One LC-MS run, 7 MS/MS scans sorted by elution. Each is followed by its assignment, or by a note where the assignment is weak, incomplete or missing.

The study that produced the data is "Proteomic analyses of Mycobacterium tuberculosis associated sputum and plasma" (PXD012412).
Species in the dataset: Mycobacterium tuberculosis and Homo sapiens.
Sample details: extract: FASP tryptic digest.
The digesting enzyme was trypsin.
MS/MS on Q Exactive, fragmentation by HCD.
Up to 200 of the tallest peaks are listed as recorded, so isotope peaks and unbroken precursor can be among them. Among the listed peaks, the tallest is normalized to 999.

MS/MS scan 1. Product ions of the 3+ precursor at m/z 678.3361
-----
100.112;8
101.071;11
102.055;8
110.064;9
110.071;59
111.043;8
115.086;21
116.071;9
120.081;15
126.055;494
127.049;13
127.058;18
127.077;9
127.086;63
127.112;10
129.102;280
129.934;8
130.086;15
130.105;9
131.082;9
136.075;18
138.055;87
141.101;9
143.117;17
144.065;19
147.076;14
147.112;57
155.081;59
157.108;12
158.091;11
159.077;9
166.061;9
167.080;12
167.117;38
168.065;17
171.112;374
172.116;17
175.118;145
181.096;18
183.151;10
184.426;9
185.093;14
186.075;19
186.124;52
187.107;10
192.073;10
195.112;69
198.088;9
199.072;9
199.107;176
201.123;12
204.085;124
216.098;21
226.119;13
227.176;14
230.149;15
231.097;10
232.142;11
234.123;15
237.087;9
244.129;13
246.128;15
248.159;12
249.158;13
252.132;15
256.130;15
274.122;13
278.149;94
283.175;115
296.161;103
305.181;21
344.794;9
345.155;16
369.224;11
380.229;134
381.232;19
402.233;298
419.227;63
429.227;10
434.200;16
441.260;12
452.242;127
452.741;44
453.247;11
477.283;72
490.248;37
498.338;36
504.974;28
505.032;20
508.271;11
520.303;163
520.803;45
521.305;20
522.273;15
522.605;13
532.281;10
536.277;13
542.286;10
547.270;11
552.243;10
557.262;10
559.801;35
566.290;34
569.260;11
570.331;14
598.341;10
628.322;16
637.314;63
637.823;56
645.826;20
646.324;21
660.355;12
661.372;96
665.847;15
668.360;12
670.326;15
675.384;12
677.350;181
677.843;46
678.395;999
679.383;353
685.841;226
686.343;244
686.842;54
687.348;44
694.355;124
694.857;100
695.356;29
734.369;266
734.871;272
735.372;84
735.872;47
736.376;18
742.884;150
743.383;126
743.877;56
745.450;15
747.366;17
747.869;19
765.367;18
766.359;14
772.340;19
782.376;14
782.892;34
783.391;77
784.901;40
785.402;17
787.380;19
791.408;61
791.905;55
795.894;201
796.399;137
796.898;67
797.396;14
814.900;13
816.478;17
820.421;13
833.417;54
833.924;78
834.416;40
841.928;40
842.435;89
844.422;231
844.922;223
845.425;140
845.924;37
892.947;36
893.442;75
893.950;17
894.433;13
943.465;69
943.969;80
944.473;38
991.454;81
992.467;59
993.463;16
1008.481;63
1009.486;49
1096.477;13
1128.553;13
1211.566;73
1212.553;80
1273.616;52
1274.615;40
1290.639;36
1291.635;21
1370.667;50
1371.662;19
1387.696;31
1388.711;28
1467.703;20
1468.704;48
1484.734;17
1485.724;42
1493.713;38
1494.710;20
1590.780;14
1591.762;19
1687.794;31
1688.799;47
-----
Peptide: unknown

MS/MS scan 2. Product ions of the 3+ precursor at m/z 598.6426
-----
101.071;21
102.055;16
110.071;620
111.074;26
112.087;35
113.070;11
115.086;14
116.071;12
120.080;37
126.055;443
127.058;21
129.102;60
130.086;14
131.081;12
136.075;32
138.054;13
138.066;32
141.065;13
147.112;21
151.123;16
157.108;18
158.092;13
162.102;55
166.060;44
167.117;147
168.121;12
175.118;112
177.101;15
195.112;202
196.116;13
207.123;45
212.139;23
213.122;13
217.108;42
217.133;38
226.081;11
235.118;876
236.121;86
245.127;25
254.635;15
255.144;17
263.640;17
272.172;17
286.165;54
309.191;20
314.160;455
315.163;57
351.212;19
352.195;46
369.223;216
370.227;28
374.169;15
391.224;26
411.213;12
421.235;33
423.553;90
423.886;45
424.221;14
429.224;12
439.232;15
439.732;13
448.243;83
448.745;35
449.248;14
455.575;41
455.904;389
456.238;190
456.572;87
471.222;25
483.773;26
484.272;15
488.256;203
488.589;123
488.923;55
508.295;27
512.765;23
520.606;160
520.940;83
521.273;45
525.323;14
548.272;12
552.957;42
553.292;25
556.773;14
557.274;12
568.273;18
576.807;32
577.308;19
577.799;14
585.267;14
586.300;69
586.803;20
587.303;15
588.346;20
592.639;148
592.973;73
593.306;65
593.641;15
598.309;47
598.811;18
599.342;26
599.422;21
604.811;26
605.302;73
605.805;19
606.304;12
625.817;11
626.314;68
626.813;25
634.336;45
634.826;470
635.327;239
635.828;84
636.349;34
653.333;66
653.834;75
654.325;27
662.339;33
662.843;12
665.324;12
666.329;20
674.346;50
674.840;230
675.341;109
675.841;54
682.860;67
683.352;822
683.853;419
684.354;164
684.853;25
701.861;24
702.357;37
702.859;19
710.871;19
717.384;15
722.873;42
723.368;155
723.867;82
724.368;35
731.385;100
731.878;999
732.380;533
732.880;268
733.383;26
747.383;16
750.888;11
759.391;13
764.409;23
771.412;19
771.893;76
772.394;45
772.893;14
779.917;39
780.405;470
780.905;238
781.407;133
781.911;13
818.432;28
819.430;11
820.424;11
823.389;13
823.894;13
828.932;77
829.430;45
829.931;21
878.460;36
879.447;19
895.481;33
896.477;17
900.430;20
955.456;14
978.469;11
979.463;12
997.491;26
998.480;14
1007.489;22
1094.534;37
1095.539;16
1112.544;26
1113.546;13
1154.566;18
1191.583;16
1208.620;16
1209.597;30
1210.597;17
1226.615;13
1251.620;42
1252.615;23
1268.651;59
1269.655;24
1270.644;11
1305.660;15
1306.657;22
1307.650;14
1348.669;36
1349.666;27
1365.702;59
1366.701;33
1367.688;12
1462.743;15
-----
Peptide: HPPPPPFQ(deam)NQQRPPR
Posterior probability: 0.95
Mods: deamidation on Q8
Theoretical neutral mass: 1792.9121 Da
Bond coverage: 13 of 14
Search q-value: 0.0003
Protein match: Proline-rich protein 4 (PRR4, Q16378)
Protein positions: 82-96
Order taken from the database: none
Assigned peaks: y1 = 175.12; y2 = 272.17; y3 = 369.22; y4 = 525.32; y6++ = 391.22; y7 = 895.48; y7++ = 448.24; y8++ = 512.77; y9++ = 586.30; y10 = 1268.65; y10++ = 634.83; y11 = 1365.70; y11++ = 683.35; y12 = 1462.74; y12++ = 731.88; y12+++ = 488.26; y13++ = 780.41; y13+++ = 520.61; y14++ = 828.93; y14+++ = 552.96; b2 = 235.12; b4 = 429.22; b5++ = 263.64; y1-H2O = 157.11; y1-NH3 = 158.09; y2-NH3 = 255.14; y3-H2O = 351.21; y3-NH3 = 352.20; y4-NH3 = 508.30; y5-NH3 = 636.35; y6-NH3 = 764.41; y7-NH3 = 878.46; y8-NH3 = 1007.49; y9-NH3 = 1154.57; y10-NH3 = 1251.62; y10-NH3++ = 626.31; y11-NH3 = 1348.67; y11-NH3++ = 674.84; y12-NH3++ = 723.37; y13-NH3++ = 771.89; b2-H2O = 217.11; b3-H2O = 314.16; b4-H2O = 411.21; b5-H2O++ = 254.64; a2 = 207.12; prec-H2O+++ = 592.64; int PP-CO = 167.12; int PP = 195.11; int PF-CO = 217.13; int PF = 245.13; int PFQ(deam) = 374.17; int PPPF = 439.23; int PPFQ(deam) = 471.22; int PPPFQ(deam) = 568.27; int PPFQ(deam)N = 585.27; int PPPPFQ(deam) = 665.32; Q immonium = 101.07; H immonium = 110.07; R-NH3 immonium = 112.09; F immonium = 120.08; H immonium 13C = 111.07; int PP-CO 13C = 168.12; int PP 13C = 196.12; b2 13C = 236.12; b3-H2O 13C = 315.16; y3 13C = 370.23; y7++ 13C = 448.75; y7++ 13C2 = 449.25; y12+++ 13C = 488.59; y12+++ 13C2 = 488.92; y13+++ 13C = 520.94; y13+++ 13C2 = 521.27; y14+++ 13C = 553.29; y9++ 13C = 586.80; y9++ 13C2 = 587.30; prec-H2O+++ 13C = 592.97; prec-H2O+++ 13C2 = 593.31; prec-H2O+++ 13C3 = 593.64; y10-NH3++ 13C = 626.81; y10++ 13C = 635.33; y10++ 13C2 = 635.83; y11-NH3++ 13C = 675.34; y11-NH3++ 13C2 = 675.84; y11++ 13C = 683.85; y11++ 13C2 = 684.35; y11++ 13C3 = 684.85; y12-NH3++ 13C = 723.87; y12-NH3++ 13C2 = 724.37; y12++ 13C = 732.38; y12++ 13C2 = 732.88; y12++ 13C3 = 733.38; y13-NH3++ 13C = 772.39; y13-NH3++ 13C2 = 772.89; y13++ 13C = 780.91; y13++ 13C2 = 781.41; y13++ 13C3 = 781.91; y14++ 13C = 829.43; y14++ 13C2 = 829.93; y7 13C = 896.48; y10-NH3 13C = 1252.62; y10 13C = 1269.66; y11-NH3 13C = 1349.67; y11 13C = 1366.70

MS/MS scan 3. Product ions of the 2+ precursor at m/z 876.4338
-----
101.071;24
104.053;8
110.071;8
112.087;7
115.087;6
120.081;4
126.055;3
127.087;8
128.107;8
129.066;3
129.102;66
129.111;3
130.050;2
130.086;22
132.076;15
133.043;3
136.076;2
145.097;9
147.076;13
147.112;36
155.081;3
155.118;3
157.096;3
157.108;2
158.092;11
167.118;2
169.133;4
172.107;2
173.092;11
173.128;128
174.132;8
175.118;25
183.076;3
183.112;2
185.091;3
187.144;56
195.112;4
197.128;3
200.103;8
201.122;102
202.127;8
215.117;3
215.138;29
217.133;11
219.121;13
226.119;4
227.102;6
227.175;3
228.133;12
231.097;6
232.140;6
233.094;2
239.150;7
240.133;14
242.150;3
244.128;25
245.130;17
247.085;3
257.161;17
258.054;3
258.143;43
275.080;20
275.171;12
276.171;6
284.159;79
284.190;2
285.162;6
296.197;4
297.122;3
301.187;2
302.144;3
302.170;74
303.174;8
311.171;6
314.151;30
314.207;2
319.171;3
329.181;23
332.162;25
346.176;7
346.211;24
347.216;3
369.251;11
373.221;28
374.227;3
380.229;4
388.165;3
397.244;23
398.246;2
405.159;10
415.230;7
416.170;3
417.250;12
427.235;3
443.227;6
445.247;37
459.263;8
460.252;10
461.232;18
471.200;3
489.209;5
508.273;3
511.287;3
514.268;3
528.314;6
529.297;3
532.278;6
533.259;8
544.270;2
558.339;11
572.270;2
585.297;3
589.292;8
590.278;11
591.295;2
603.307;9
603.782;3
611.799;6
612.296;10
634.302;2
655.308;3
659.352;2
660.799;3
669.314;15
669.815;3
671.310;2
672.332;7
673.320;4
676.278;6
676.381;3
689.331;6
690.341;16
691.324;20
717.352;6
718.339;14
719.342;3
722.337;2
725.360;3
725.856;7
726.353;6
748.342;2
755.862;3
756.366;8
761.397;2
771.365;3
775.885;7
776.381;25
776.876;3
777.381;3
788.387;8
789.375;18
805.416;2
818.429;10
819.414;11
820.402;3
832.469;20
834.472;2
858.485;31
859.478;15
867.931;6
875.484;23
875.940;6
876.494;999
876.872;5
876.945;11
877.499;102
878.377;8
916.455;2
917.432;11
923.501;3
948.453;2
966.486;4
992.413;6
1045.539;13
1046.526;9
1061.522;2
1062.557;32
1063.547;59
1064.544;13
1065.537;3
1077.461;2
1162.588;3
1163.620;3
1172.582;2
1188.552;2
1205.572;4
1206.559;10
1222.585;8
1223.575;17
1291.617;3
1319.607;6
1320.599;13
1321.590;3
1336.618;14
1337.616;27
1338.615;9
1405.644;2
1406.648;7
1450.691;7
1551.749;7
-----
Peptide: TVTINC(cam)PFKTEN(deam)AQK
Posterior probability: 0.90
Mods: carbamidomethylation on C6 and deamidation on N12
Theoretical neutral mass: 1750.8560 Da
Bond coverage: 13 of 14
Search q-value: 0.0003
Protein match: Polymeric immunoglobulin receptor (PIGR, P01833)
Protein positions: 147-161
Order taken from the database: T1-V2
Assigned peaks: y1 = 147.11; y2 = 275.17; y3 = 346.21; y4 = 461.23; y5 = 590.28; y6 = 691.32; y7 = 819.41; y8 = 966.49; y9 = 1063.55; y9++ = 532.28; y10 = 1223.58; y10++ = 612.30; y11 = 1337.62; y11++ = 669.31; y12 = 1450.69; y12++ = 725.86; y13 = 1551.75; y13++ = 776.38; b2 = 201.12; b3 = 302.17; b5 = 529.30; b6 = 689.33; b10 = 1162.59; b11 = 1291.62; b12 = 1406.65; y1-H2O = 129.10; y1-NH3 = 130.09; y2-H2O = 257.16; y2-NH3 = 258.14; y3-NH3 = 329.18; y4-H2O = 443.23; y5-H2O = 572.27; y6-H2O = 673.32; y9-H2O = 1045.54; y9-NH3 = 1046.53; y10-H2O = 1205.57; y10-NH3 = 1206.56; y10-NH3++ = 603.78; y11-H2O = 1319.61; y11-NH3 = 1320.60; y11-NH3++ = 660.80; y12-NH3++ = 717.35; b2-H2O = 183.11; b3-H2O = 284.16; b4-H2O = 397.24; b5-H2O = 511.29; b6-H2O = 671.31; a2 = 173.13; prec-NH3++ = 867.93; int AQ-CO = 172.11; int TI-CO = 187.14; int TI-H2O = 197.13; int AQ = 200.10; int TI = 215.14; int PF-CO = 217.13; int IN = 228.13; int TE = 231.10; int PF = 245.13; int NC(cam)-CO = 247.09; int NC(cam) = 275.08; int FK = 276.17; int VTI-H2O = 296.20; int VTI = 314.21; int PFK = 373.22; int INC(cam) = 388.17; int C(cam)PF = 405.16; int PFKTEN(deam) = 718.34; Q immonium = 101.07; F immonium = 120.08; C(cam) immonium = 133.04; a2 13C = 174.13; b2 13C = 202.13; b3-H2O 13C = 285.16; b3 13C = 303.17; y3 13C = 347.22; int PFK 13C = 374.23; b4-H2O 13C = 398.25; y11++ 13C = 669.82; int PFKTEN(deam) 13C = 719.34; y12++ 13C = 726.35; y13++ 13C = 776.88; y13++ 13C2 = 777.38; y9 13C = 1064.54; y11 13C = 1338.62

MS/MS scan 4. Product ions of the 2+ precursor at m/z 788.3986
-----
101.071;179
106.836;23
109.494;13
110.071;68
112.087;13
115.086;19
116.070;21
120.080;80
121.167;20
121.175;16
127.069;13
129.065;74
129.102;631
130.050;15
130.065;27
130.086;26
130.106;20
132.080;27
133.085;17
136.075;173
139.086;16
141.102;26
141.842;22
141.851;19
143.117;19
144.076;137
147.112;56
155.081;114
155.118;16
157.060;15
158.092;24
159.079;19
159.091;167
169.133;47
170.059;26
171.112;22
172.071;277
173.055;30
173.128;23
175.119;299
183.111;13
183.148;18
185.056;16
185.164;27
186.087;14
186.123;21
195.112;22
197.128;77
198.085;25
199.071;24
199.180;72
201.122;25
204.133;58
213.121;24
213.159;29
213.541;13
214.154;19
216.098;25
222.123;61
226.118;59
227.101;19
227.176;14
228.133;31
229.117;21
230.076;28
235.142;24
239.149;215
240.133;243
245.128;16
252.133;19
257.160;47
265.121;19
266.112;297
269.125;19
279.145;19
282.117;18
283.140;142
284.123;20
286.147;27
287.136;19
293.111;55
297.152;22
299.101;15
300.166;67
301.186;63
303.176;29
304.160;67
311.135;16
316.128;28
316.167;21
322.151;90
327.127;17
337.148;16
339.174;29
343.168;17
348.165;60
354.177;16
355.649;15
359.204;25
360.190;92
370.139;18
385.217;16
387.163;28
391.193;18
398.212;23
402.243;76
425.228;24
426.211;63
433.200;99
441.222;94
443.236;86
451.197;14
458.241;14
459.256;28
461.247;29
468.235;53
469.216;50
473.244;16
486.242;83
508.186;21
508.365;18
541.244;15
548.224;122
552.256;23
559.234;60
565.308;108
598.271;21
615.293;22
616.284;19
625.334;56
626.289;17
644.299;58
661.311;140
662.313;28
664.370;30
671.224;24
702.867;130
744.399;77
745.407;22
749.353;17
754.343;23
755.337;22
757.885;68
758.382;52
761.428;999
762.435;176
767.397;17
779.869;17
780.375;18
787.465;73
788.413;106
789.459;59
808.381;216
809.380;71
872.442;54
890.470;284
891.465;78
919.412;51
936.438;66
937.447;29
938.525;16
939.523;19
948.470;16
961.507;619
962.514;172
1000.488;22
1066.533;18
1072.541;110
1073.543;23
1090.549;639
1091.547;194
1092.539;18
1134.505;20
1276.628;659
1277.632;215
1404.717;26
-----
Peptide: (carb)-QKWEAEPVYVQR
Posterior probability: 0.90
Mods: carbamylation on the N-terminus
Theoretical neutral mass: 1574.7841 Da
Bond coverage: 11 of 11
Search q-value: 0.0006
Protein match: Zinc-alpha-2-glycoprotein (AZGP1, P25311)
Protein positions: 166-177
Order taken from the database: none
Assigned peaks: y1 = 175.12; y2 = 303.18; y3 = 402.24; y4 = 565.31; y5 = 664.37; y6 = 761.43; y7 = 890.47; y8 = 961.51; y9 = 1090.55; y10 = 1276.63; y11 = 1404.72; y11++ = 702.87; b1 = 172.07; b2 = 300.17; b3 = 486.24; y1-NH3 = 158.09; y2-NH3 = 286.15; y3-NH3 = 385.22; y6-NH3 = 744.40; y9-H2O = 1072.54; b2-NH3 = 283.14; b3-H2O = 468.24; b3-NH3 = 469.22; a1 = 144.08; int PV-CO = 169.13; int PV = 197.13; int EP = 227.10; int VQ = 228.13; int WE = 316.13; int PVY = 360.19; int WEA = 387.16; int PVYV = 459.26; Q immonium = 101.07; R-NH3 immonium = 112.09; Y immonium = 136.08; W immonium = 159.09; y6-NH3 13C = 745.41; y6 13C = 762.44; y8 13C = 962.51; y9-H2O 13C = 1073.54; y9 13C = 1091.55; y10 13C = 1277.63

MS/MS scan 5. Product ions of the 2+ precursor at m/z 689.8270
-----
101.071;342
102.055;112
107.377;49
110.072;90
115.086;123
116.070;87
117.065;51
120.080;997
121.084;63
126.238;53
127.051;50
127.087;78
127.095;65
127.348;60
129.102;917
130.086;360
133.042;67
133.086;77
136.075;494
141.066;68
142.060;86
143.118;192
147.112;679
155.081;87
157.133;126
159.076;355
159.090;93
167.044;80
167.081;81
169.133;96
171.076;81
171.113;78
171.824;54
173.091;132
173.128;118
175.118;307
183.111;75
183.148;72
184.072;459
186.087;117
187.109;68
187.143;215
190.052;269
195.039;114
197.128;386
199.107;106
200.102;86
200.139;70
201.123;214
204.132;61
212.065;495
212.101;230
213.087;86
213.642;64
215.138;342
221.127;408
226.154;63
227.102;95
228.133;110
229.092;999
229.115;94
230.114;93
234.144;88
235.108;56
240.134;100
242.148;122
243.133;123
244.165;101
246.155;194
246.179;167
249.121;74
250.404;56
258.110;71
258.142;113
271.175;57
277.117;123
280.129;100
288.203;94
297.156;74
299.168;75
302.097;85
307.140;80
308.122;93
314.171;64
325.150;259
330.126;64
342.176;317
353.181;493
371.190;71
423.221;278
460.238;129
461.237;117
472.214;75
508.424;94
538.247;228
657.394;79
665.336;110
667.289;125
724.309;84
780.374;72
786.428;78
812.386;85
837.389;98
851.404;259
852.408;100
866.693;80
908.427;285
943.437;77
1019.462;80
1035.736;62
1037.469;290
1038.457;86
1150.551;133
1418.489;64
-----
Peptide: NNLE(cam)ALEDFEK
Posterior probability: 0.50
Lower-ranked matches: NNLEALE(cam)DFEK, 0.20
The site of the modification is ambiguous.
Assigned peaks, assuming the first: y1 = 147.11; y3 = 423.22; y4 = 538.25; y5 = 667.29; y6 = 780.37; y7 = 851.40; y8 = 1037.47; y9 = 1150.55; b2 = 229.09; b3 = 342.18; y1-H2O = 129.10; y1-NH3 = 130.09; y2-H2O = 258.14; y8-H2O = 1019.46; b2-NH3 = 212.07; b3-NH3 = 325.15; int ALE = 314.17; int LE(cam)A-H2O = 353.18; int LE(cam)A = 371.19; E immonium = 102.06; F immonium = 120.08; F immonium 13C = 121.08; y7 13C = 852.41

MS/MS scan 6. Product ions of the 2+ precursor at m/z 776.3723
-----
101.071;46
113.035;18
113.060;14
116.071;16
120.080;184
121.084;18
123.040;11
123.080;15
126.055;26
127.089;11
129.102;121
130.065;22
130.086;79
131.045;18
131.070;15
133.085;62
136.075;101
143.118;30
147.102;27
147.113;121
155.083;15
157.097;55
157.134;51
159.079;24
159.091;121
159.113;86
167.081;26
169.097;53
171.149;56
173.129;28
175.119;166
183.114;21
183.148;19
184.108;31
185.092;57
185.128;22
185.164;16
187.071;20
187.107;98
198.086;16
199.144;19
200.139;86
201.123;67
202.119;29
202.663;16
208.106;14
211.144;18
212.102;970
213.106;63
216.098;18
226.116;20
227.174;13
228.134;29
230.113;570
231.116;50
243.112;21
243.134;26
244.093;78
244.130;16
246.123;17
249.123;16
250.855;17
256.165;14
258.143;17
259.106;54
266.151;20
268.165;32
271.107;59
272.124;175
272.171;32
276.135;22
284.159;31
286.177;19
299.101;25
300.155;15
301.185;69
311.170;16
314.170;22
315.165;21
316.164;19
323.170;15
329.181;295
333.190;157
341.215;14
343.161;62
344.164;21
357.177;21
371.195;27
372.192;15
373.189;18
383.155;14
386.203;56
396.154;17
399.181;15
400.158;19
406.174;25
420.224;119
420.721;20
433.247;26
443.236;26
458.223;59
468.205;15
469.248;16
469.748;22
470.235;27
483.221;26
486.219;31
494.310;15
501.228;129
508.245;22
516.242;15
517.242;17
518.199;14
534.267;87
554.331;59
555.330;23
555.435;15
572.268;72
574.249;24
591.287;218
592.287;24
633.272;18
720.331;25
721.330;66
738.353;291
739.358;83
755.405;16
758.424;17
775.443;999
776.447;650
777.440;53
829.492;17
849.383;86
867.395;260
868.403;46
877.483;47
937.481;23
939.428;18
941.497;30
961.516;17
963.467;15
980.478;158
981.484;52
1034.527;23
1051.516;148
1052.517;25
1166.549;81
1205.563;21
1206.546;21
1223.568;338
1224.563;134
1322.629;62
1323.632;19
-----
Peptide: (carb)-SVVGDALEFGNSWK
Posterior probability: 0.90
Mods: carbamylation on the N-terminus
Theoretical neutral mass: 1550.7365 Da
Bond coverage: 13 of 13
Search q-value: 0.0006
Protein match: Mucin-5B (MUC5B, Q9HC84)
Protein positions: 1043-1056
Order taken from the database: none
Assigned peaks: y1 = 147.11; y2 = 333.19; y3 = 420.22; y4 = 534.27; y5 = 591.29; y6 = 738.35; y7 = 867.40; y8 = 980.48; y9 = 1051.52; y10 = 1166.55; y11 = 1223.57; y12 = 1322.63; b1 = 131.05; b2 = 230.11; b3 = 329.18; b4 = 386.20; b5 = 501.23; b6 = 572.27; y1-H2O = 129.10; y1-NH3 = 130.09; y2-NH3 = 316.16; y4-NH3 = 517.24; y6-NH3 = 721.33; y7-H2O = 849.38; y8-NH3 = 963.47; y11-H2O = 1205.56; y11-NH3 = 1206.55; b2-H2O = 212.10; b3-H2O = 311.17; b5-H2O = 483.22; a2 = 202.12; a3 = 301.19; int VG = 157.10; int AL-CO = 157.13; int VV-CO = 171.15; int AL = 185.13; int DA = 187.07; int VV = 199.14; int LE = 243.13; int GDA = 244.09; int VVG = 256.17; int VGD = 272.12; int DAL = 300.16; int ALE = 314.17; int VGDA = 343.16; int GDAL = 357.18; int VVGD = 371.20; int FGNS = 406.17; F immonium = 120.08; W immonium = 159.09; F immonium 13C = 121.08; b2-H2O 13C = 213.11; b2 13C = 231.12; int VGDA 13C = 344.16; y5 13C = 592.29; y6 13C = 739.36; y7 13C = 868.40; y8 13C = 981.48; y9 13C = 1052.52; y11 13C = 1224.56; y12 13C = 1323.63

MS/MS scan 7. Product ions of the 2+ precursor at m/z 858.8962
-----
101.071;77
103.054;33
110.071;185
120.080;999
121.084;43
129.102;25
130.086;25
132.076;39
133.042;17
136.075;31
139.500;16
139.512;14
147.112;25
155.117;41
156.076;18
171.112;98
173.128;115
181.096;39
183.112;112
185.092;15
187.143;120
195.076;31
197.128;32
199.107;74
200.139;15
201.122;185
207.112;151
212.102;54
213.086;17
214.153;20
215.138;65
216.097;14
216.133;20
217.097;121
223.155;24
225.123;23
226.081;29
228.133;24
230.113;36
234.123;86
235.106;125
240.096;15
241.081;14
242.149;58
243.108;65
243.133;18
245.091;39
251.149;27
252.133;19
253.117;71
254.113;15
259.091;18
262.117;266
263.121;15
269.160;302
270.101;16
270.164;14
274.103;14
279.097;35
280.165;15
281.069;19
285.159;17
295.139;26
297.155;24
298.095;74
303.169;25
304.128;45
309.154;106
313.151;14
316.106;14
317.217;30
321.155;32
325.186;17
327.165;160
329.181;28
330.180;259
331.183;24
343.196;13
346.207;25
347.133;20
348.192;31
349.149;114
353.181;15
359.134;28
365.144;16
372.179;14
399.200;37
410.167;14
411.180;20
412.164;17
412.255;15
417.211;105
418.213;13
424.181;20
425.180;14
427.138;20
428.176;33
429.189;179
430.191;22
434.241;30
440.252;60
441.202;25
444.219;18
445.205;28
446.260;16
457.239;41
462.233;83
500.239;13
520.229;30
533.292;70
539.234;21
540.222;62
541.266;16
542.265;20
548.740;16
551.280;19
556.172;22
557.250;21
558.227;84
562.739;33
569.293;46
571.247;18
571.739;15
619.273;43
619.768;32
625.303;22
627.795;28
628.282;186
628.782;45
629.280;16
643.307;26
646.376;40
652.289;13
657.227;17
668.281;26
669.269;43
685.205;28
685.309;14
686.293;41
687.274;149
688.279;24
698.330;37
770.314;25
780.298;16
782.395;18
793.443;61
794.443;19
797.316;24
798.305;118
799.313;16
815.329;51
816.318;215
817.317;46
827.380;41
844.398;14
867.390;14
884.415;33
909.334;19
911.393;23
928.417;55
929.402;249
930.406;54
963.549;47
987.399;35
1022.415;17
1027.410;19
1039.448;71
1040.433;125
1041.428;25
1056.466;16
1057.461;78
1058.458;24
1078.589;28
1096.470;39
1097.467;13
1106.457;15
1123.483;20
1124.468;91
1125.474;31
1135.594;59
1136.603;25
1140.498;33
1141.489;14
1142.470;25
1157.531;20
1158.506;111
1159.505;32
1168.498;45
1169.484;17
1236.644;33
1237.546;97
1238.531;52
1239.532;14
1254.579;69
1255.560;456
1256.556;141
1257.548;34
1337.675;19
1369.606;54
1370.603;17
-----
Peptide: LSFNPTQLEEQ(deam)C(cam)HI
Posterior probability: 0.99
Mods: deamidation on Q11 and carbamidomethylation on C12
Theoretical neutral mass: 1715.7825 Da
Bond coverage: 11 of 13
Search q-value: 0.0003
Protein match: Beta-lactoglobulin (LGB, P02754)
Protein positions: 165-178
Order taken from the database: L1-S2, H13-I14
Assigned peaks: y2 = 269.16; y3 = 429.19; y4 = 558.23; y5 = 687.27; y6 = 816.32; y7 = 929.40; y8 = 1057.46; y9 = 1158.51; y10 = 1255.56; y10++ = 628.28; y11 = 1369.61; y11++ = 685.31; b2 = 201.12; b3 = 348.19; b4 = 462.23; y2-H2O = 251.15; y3-H2O = 411.18; y4-H2O = 540.22; y5-H2O = 669.27; y6-H2O = 798.31; y7-H2O = 911.39; y8-H2O = 1039.45; y8-NH3 = 1040.43; y8-H2O++ = 520.23; y9-H2O = 1140.50; y9-NH3++ = 571.25; y10-H2O = 1237.55; y10-NH3 = 1238.53; y10-H2O++ = 619.27; b2-H2O = 183.11; b3-H2O = 330.18; b4-H2O = 444.22; b4-NH3 = 445.21; b5-NH3 = 542.27; b6-NH3 = 643.31; a2 = 173.13; a4 = 434.24; int PT-CO = 171.11; int PT-H2O = 181.10; int PT = 199.11; int SF-CO = 207.11; int NP = 212.10; int QL-CO = 214.15; int LE-CO = 215.14; int SF-H2O = 217.10; int LE-H2O = 225.12; int TQ = 230.11; int FN-CO = 234.12; int SF = 235.11; int EE-H2O = 241.08; int QL = 242.15; int LE = 243.13; int EE = 259.09; int FN = 262.12; int C(cam)H-CO = 270.10; int NPT-H2O = 295.14; int C(cam)H = 298.10; int PTQ-H2O = 309.15; int NPT = 313.15; int TQL-H2O = 325.19; int PTQ = 327.17; int TQL = 343.20; int SFN = 349.15; int Q(deam)C(cam)H = 427.14; int PTQL = 440.25; int PTQLE = 569.29; int PTQLEE = 698.33; Q immonium = 101.07; H immonium = 110.07; F immonium = 120.08; C(cam) immonium = 133.04; F immonium 13C = 121.08; int FN 13C = 263.12; y2 13C = 270.16; b3-H2O 13C = 331.18; y3 13C = 430.19; y10++ 13C = 628.78; y10++ 13C2 = 629.28; y5 13C = 688.28; y6-H2O 13C = 799.31; y6 13C = 817.32; y7 13C = 930.41; y8-NH3 13C = 1041.43; y8 13C = 1058.46; y9 13C = 1159.51; y10-NH3 13C = 1239.53; y10 13C = 1256.56; y10 13C2 = 1257.55; y11 13C = 1370.60